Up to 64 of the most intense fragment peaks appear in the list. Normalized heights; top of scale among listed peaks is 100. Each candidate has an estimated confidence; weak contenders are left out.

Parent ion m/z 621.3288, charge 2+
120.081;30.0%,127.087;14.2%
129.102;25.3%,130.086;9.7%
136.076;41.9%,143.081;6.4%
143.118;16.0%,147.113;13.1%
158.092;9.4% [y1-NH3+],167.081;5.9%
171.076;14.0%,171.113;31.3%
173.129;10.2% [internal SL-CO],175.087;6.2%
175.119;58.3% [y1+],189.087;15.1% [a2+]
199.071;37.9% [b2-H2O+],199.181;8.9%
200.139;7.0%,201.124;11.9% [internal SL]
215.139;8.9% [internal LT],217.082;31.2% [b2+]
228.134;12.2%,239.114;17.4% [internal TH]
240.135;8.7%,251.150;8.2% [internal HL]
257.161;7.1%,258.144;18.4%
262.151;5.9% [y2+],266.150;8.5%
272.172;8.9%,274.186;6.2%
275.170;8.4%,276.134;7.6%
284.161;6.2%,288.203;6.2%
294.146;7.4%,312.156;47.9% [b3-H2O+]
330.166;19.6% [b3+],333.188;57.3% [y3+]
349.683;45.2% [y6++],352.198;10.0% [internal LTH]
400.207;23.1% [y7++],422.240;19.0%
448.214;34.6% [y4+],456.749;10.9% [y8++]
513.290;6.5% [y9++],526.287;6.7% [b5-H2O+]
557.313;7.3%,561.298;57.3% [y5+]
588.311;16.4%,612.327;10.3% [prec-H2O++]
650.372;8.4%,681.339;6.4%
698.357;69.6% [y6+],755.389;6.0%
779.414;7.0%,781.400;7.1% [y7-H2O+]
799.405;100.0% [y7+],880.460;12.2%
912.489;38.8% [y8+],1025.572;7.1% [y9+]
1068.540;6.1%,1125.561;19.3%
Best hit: ESLLTHLDASR (0.99)
Mods: none
Chemical formula: C52H88N16O19
Calculated mass: 1240.6412 Da
Precursor mass error: +1.5 ppm
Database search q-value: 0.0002
Protein's organism: Salpingoeca rosetta
Measured neutral mass: 1240.643 Da
Order not fixed by the main ion series: E1-S2

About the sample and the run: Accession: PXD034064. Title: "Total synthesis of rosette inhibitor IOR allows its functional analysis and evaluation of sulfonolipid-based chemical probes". Proteins were digested with trypsin.